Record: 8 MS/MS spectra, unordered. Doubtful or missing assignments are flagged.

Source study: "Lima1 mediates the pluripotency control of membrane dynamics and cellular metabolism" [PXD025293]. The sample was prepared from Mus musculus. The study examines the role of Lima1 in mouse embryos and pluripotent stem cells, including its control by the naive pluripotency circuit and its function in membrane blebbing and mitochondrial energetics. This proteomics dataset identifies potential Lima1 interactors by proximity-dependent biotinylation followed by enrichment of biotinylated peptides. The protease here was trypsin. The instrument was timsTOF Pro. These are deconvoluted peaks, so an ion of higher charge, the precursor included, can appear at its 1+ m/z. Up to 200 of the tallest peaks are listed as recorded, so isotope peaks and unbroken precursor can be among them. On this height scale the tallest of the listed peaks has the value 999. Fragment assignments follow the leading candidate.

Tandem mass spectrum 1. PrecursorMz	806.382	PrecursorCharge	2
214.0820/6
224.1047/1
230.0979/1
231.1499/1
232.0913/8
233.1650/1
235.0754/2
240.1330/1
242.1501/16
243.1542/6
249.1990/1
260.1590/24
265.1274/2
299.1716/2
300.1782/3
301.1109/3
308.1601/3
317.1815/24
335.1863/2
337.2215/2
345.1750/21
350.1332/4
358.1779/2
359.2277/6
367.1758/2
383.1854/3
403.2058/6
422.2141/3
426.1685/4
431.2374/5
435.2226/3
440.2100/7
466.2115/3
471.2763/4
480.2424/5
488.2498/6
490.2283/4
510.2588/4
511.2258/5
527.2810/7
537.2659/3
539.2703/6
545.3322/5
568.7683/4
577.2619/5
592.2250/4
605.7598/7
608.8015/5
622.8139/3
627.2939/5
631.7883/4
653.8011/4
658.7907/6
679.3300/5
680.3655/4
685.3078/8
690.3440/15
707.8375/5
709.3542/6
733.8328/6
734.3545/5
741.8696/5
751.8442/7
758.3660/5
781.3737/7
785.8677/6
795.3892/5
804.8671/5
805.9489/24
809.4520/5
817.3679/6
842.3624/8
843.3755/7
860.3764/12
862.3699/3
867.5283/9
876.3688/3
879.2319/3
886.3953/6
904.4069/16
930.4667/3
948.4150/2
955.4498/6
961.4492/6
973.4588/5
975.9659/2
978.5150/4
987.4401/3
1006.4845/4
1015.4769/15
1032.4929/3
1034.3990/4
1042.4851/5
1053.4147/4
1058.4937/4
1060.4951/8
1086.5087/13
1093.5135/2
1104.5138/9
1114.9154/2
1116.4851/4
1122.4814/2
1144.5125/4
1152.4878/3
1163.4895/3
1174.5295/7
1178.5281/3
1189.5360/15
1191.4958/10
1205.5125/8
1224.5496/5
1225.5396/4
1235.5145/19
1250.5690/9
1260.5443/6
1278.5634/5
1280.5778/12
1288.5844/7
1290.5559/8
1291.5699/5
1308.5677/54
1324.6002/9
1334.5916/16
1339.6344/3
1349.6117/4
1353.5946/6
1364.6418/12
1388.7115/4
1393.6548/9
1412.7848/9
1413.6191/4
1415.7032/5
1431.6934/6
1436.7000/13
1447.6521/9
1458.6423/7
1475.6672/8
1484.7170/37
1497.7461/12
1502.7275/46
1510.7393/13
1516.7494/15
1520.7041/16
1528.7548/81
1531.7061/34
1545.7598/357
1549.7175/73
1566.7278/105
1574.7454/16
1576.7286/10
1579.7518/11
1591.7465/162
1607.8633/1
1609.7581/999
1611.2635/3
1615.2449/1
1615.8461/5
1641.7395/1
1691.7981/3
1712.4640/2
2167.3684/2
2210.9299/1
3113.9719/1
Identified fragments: nothing assigned
Sequence: unknown
Precursor neutral mass: 1610.749 Da

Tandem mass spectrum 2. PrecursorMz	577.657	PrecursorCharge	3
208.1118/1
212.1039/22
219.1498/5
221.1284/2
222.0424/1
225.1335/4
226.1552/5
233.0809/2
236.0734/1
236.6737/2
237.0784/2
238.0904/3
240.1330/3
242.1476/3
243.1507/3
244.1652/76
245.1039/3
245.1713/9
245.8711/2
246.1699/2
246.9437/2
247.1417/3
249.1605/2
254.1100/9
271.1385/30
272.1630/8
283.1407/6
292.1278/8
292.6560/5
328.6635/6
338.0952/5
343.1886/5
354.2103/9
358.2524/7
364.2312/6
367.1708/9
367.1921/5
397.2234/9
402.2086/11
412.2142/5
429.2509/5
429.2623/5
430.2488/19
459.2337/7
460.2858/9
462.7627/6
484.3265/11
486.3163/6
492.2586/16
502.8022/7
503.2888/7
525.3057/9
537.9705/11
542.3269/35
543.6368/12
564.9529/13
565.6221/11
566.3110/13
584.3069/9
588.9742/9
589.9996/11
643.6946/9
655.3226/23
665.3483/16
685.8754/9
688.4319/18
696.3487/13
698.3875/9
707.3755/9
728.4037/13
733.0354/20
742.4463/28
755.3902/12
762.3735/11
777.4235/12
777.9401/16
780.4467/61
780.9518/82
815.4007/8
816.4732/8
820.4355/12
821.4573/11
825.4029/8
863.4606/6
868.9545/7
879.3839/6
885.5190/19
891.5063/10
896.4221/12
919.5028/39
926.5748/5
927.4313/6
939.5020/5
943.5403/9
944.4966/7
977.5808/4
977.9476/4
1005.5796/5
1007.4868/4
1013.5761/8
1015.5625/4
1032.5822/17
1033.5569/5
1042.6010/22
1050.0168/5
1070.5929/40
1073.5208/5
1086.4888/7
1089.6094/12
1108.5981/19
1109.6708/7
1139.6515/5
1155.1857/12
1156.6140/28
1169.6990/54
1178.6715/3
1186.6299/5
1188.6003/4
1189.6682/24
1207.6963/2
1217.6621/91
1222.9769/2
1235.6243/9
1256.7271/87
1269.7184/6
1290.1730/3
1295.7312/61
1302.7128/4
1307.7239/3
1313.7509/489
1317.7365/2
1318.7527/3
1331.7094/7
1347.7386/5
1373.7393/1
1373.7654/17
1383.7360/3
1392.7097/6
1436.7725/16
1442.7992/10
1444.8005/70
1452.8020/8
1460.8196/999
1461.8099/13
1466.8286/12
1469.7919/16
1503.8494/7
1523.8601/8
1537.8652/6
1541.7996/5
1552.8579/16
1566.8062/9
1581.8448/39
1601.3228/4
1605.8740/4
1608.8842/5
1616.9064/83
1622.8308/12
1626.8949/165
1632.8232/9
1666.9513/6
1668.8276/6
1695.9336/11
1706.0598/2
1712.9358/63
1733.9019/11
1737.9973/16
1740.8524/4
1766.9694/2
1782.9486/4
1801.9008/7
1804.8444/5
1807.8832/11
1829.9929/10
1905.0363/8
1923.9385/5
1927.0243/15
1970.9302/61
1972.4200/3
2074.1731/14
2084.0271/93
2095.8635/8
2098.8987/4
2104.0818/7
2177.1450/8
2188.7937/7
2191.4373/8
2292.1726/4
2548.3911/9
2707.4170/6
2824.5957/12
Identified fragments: nothing assigned
Sequence: not identified
Precursor neutral mass: 1729.949 Da

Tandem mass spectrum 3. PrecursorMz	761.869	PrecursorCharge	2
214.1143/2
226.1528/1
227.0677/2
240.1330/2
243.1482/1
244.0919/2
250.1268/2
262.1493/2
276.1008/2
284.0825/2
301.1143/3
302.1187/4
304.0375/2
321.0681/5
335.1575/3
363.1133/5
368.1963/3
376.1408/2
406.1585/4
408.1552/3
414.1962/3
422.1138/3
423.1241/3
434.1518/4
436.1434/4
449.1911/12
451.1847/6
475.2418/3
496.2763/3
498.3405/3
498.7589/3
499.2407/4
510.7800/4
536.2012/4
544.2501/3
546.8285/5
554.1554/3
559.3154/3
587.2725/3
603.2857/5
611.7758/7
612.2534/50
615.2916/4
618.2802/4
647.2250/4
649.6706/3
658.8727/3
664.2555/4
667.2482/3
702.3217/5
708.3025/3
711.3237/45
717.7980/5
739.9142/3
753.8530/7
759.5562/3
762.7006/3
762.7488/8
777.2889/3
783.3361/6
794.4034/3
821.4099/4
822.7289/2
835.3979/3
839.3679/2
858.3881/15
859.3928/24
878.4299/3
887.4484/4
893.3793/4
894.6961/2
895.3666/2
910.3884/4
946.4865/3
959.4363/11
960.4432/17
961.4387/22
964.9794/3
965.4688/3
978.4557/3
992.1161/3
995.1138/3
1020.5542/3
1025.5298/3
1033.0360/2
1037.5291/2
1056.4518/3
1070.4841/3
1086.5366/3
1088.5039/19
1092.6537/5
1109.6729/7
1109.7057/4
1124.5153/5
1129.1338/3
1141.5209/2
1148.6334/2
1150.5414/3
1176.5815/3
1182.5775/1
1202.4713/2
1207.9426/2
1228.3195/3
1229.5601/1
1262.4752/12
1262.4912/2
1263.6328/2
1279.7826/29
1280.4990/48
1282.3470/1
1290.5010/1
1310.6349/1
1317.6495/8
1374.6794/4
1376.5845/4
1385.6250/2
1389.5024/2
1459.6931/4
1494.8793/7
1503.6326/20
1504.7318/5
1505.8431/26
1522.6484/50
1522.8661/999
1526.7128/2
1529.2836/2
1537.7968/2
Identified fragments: nothing assigned
Sequence: none found
Precursor neutral mass: 1521.723 Da

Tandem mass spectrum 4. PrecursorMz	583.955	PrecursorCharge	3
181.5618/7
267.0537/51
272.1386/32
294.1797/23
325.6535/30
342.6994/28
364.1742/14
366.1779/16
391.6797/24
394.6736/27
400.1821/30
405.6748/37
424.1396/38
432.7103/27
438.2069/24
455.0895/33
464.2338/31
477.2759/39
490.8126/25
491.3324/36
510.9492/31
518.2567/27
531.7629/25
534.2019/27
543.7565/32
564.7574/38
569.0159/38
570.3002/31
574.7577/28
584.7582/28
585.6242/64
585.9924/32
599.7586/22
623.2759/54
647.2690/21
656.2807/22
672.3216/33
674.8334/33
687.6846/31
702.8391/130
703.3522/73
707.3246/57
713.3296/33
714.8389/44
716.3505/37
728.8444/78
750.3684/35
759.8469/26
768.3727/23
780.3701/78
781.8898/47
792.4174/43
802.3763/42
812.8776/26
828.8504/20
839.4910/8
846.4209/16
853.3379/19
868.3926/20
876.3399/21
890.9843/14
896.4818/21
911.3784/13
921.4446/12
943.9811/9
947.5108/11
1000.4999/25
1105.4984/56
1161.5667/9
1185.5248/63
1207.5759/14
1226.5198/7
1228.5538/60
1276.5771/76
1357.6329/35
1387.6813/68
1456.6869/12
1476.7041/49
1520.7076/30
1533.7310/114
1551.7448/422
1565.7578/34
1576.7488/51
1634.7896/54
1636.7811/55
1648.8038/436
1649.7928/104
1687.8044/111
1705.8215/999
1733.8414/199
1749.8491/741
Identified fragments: nothing assigned
Sequence: not identified
Precursor neutral mass: 1748.843 Da

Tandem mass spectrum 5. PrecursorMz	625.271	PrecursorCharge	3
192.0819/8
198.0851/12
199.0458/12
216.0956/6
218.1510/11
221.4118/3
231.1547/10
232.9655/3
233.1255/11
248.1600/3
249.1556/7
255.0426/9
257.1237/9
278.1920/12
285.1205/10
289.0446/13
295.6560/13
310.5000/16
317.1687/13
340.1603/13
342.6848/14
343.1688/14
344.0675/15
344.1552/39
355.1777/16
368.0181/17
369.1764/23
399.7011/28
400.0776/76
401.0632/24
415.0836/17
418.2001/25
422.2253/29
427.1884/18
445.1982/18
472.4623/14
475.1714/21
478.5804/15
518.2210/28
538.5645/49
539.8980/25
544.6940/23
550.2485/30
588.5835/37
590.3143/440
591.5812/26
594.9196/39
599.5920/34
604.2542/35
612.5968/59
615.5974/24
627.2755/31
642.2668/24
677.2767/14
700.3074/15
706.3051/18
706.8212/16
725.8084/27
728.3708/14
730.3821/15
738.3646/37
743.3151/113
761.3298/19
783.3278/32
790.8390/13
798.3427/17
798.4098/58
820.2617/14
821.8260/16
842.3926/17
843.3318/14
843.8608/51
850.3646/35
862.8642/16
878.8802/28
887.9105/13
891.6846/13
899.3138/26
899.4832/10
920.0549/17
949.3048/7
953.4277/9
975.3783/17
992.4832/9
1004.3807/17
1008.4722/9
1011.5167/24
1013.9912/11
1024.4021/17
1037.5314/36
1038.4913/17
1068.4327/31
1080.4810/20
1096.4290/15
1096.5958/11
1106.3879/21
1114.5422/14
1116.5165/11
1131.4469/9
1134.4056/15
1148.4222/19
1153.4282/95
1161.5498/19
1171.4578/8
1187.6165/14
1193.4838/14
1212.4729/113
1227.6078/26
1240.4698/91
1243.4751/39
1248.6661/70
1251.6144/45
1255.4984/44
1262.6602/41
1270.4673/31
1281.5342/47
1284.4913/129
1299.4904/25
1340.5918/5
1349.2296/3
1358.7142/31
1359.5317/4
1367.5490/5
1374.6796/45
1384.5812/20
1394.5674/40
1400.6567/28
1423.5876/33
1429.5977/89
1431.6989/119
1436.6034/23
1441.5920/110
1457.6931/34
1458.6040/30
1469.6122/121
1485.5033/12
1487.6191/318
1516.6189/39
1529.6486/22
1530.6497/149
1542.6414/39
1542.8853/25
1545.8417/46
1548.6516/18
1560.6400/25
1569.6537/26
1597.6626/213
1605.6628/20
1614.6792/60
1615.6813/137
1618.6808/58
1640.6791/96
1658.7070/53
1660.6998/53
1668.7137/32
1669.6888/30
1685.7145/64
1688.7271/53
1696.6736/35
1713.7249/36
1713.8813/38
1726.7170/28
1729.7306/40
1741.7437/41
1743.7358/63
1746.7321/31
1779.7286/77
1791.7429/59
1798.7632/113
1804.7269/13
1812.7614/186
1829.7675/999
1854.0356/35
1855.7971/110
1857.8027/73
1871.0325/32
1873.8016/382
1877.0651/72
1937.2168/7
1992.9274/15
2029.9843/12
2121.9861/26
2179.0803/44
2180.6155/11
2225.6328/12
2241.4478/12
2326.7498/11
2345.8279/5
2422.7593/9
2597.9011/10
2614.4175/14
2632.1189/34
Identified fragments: nothing assigned
Sequence: none found
Precursor neutral mass: 1872.791 Da

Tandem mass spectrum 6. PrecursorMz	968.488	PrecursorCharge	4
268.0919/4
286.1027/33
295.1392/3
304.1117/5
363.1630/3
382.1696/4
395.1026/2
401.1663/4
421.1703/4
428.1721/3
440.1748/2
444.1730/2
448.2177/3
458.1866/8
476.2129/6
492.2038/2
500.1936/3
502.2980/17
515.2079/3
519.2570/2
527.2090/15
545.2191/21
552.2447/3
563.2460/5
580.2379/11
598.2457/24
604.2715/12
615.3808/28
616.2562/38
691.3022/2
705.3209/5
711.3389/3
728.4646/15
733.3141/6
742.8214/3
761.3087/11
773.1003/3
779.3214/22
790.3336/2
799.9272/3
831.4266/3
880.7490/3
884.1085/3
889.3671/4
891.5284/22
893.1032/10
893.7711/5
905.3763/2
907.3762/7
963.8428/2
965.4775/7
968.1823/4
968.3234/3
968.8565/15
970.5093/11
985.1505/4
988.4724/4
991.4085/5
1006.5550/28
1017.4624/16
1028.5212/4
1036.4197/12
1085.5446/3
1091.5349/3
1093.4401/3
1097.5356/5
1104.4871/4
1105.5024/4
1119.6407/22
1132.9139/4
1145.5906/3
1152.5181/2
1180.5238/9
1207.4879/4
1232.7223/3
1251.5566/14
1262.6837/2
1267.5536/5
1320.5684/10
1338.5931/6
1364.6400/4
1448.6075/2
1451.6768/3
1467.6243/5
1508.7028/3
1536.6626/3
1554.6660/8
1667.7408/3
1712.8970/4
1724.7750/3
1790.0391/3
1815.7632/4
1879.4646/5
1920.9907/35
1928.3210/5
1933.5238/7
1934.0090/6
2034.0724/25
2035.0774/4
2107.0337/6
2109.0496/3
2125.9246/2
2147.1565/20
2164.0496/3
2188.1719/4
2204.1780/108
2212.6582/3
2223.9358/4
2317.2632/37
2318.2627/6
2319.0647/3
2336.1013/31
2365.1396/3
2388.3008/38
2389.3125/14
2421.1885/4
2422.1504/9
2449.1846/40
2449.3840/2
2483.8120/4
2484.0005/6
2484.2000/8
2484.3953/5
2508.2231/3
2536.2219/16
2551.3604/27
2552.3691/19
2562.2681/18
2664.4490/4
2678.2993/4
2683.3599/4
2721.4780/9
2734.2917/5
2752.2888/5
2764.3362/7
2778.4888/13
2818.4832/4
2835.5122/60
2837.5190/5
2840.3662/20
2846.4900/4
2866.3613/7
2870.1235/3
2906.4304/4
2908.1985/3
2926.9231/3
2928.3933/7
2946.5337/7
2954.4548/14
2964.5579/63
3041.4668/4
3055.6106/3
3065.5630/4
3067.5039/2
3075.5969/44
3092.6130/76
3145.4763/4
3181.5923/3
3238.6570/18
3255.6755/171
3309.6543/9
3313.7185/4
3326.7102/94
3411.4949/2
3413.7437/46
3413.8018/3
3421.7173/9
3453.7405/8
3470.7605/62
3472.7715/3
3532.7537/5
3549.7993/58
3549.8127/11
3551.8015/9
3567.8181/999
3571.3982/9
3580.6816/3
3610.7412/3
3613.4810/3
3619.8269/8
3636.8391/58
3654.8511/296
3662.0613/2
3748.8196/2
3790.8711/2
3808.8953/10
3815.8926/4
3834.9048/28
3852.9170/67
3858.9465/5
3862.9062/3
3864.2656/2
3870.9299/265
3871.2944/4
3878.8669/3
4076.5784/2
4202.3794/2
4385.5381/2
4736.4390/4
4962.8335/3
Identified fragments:
b3-H2O: 286.10
b3: 304.11
internal AYQ: 363.16
b4: 401.17
internal YQE: 421.17
b5-H2O: 440.17
b5: 458.19
internal PGSAY: 476.21
y4: 502.30
b6-H2O: 527.21
b6: 545.22
b7-H2O: 598.25
internal PGSAYQ: 604.27
y5: 615.38
b7: 616.26
y6: 728.46
b8-H2O: 761.31
b8: 779.32
y14++: 799.93
b9-H2O: 889.37
y7: 891.53
b9: 907.38
y8: 1006.56
b10: 1036.42
b11: 1093.44
y9: 1119.64
b13: 1207.49
y10: 1232.72
b14: 1320.57
b16-H2O: 1536.66
b16: 1554.67
b17: 1667.74
y15: 1712.90
b18: 1724.78
y17: 1920.99
y18: 2034.07
y18 13C: 2035.08
y19: 2147.16
y20: 2204.18
y21: 2317.26
y21 13C: 2318.26
y22: 2388.30
y22 13C: 2389.31
y23: 2551.36
y23 13C: 2552.37
y24: 2664.45
y25: 2721.48
b28-H2O: 2734.29
b28: 2752.29
y26: 2778.49
y27-NH3: 2818.48
y27: 2835.51
y28-H2O: 2946.53
y28: 2964.56
y29-NH3: 3075.60
y29: 3092.61
y30-NH3: 3238.66
y30: 3255.68
y31: 3326.71
y32: 3413.74
y33-NH3: 3453.74
y33: 3470.76
y34-H2O: 3549.81
y34: 3567.82
y35-H2O: 3636.84
y35: 3654.85
p: 3870.93
Sequence: DTSPGSAYQEGGGLYALGLIHANHGGDIIDYLLNQLK 99%
Precursor neutral mass: 3869.923 Da

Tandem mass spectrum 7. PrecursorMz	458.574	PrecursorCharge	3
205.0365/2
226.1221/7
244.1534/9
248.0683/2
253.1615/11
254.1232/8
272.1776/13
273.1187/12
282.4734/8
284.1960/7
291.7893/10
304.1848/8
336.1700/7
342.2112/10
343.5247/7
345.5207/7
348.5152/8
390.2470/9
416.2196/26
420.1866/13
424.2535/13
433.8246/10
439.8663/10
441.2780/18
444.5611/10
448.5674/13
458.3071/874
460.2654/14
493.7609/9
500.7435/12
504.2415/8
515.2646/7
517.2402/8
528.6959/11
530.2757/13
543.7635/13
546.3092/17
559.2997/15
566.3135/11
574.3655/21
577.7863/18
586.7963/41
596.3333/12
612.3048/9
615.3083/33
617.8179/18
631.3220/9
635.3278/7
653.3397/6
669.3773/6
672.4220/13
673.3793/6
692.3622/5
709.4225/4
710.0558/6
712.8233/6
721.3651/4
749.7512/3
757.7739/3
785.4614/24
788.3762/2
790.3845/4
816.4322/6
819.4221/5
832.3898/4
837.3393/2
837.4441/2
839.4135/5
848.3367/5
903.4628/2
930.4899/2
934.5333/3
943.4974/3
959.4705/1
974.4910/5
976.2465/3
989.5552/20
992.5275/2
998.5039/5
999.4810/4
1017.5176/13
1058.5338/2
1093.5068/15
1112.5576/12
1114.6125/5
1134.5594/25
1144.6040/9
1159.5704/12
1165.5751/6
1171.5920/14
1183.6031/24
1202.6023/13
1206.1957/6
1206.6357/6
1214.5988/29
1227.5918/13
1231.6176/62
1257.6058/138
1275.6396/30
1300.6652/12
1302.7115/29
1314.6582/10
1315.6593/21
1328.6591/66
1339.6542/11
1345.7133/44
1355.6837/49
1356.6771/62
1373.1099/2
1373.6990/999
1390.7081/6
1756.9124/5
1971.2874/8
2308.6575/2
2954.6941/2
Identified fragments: nothing assigned
Sequence: none found
Precursor neutral mass: 1372.700 Da

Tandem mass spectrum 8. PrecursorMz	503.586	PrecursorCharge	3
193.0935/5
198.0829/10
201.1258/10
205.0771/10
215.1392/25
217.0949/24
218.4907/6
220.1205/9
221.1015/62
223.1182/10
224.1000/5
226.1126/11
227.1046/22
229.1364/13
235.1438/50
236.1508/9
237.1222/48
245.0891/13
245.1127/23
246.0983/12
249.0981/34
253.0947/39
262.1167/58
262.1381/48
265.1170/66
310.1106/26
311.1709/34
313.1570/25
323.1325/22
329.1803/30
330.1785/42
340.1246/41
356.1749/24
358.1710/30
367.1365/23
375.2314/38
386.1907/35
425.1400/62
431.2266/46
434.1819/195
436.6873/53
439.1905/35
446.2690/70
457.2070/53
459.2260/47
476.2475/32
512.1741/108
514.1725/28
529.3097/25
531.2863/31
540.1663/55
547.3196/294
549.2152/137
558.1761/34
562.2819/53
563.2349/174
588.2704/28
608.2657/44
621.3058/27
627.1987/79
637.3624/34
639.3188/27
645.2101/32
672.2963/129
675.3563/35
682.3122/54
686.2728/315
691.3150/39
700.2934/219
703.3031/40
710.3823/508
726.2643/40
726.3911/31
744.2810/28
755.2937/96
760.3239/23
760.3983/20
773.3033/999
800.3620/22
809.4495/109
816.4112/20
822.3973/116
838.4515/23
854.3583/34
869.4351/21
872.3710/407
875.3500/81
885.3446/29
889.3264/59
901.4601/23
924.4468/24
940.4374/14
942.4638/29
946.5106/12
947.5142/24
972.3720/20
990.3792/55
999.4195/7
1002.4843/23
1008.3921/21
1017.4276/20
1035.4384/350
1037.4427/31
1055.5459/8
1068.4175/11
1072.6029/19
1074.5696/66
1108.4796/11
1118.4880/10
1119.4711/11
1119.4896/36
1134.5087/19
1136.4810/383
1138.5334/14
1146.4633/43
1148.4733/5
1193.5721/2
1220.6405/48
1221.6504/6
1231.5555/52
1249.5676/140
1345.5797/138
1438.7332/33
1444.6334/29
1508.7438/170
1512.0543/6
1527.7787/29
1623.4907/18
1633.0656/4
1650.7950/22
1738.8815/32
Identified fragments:
a2: 221.10
b2: 249.10
y3: 375.23
y4: 446.27
y5-H2O: 529.31
y5: 547.32
b4: 563.23
a5: 672.30
b5: 700.29
y6: 710.38
y7: 809.45
y8: 946.51
y9: 1074.57
b9: 1134.51
p: 1508.74
Sequence: [-17.0265]-QHWQHVYTAVTR 99%
Precursor neutral mass: 1507.736 Da